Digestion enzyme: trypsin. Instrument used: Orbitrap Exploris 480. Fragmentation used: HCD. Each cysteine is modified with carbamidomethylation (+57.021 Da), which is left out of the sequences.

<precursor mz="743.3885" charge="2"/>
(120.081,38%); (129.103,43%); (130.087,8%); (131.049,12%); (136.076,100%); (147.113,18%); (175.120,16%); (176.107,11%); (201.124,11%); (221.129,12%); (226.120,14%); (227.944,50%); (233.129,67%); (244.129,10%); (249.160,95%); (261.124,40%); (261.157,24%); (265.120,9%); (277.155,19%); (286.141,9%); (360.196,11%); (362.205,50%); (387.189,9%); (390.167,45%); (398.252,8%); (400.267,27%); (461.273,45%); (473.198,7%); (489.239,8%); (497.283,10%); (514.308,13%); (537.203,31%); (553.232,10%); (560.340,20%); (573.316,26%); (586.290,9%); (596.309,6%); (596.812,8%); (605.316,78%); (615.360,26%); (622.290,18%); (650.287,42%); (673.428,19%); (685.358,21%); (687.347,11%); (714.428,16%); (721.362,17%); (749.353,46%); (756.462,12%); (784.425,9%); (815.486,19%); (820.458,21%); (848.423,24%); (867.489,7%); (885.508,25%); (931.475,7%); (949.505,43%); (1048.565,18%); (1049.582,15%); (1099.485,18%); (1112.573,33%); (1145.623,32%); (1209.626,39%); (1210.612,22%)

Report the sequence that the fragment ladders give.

For the precursor at m/z 743.3885 in charge state 2+, the neutral mass is 1484.762 Da.

Here is the y series, read from the C-terminus and starting from water plus a proton (19.018):
y1 147.113: +128.095 = K
y2 261.157: +114.044 = N
y3 362.205: +101.048 = T
y4 461.273: +99.068 = V
y5 560.340: +99.067 = V
y6 673.428: +113.088 = L/I
y7 820.458: +147.030 = M(+15.99)
y8 949.505: +129.047 = E
y9 1112.573: +163.068 = Y
y10 1209.626: +97.053 = P
Mass difference, last y ion to MH+: 276.14 = a mass that would fit L/I + Y

Result: [276.14 Da]PYEM(ox)LVVTNK, incomplete where a mass is shown. L is written for L/I.

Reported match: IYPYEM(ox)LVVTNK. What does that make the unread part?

IY accounts for the 276.14 gap (calc. 276.147).
Total: 1484.759 Da calculated, 1484.762 Da from the precursor.

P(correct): 0.99
Peak assignments:
147.113,y1
261.157,y2
362.205,y3
461.273,y4
560.340,y5
673.428,y6
820.458,y7
949.505,y8
1112.573,y9
1209.626,y10
605.316,y10^2+
277.155,b2
129.103,y1-H2O
130.087,y1-NH3
244.129,y2-NH3
756.462,y7-CH4SO
885.508,y8-CH4SO
1048.565,y9-CH4SO
1145.623,y10-CH4SO
573.316,y10-CH4SO^2+
596.309,y10-H2O^2+
749.353,b6-CH4SO
249.160,a2
201.124,int. VT
233.129,int. YP-CO
261.124,int. YP
360.196,int. M(ox)LV
390.167,int. PYE
489.239,int. EM(ox)LV
537.203,int. PYEM(ox)
553.232,int. YPYE
650.287,int. PYEM(ox)L
136.076,Y immonium
596.812,y10-H2O^2+ isotope